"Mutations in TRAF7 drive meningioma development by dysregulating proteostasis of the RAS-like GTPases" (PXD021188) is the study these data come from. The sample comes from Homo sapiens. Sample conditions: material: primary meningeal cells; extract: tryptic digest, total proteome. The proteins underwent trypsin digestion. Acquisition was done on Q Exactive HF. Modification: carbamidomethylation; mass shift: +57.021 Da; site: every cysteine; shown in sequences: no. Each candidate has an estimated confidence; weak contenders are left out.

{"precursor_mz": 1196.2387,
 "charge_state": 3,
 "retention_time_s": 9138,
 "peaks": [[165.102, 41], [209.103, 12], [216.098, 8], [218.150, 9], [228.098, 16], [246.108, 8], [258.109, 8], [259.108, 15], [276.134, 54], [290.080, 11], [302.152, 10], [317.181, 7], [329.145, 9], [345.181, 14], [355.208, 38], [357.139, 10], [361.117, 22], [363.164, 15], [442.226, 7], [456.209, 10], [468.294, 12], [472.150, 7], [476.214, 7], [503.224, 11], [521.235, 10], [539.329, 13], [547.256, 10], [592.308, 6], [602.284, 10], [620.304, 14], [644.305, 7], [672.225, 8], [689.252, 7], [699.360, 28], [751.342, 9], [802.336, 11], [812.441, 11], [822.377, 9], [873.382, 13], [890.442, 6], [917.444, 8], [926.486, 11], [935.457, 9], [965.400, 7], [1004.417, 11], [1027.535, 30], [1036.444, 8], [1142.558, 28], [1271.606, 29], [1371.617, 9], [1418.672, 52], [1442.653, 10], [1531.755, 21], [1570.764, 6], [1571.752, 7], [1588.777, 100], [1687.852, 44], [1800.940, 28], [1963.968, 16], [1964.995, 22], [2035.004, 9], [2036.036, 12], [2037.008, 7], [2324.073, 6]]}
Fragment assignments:
209.10  HA internal
216.10  QS internal
218.15  y2
228.10  SSA-H2O internal
246.11  SSA internal
258.11  QE internal
259.11  b2-NH3
276.13  b2
290.08  CE internal
302.15  AVM internal
329.15  QEA internal
355.21  y3
361.12  EAC internal
363.16  b3
442.23  ALQE internal
468.29  y4
503.22  b5-H2O
521.24  b5
539.33  y5
592.31  a6
602.28  b6-H2O
620.30  b6
699.36  y6
751.34  b7
812.44  y7
822.38  b8
917.44  b9-H2O
926.49  y8
935.46  b9
1027.54  y9
1142.56  y10
1271.61  y11
1418.67  y12
1531.76  y13
1570.76  y14-H2O
1571.75  y14-NH3
1588.78  y14
1687.85  y15
1800.94  y16
1963.97  y17
2035.00  y18
2324.07  y20
Call: FQSSAVMALQEACEAYLVGLFEDTNLCAIHAK (0.99)
PTMs: only the fixed ones
Mass error: +0.0 ppm
Cleavages seen: 25 of 31
Neutral mass: 3585.694 Da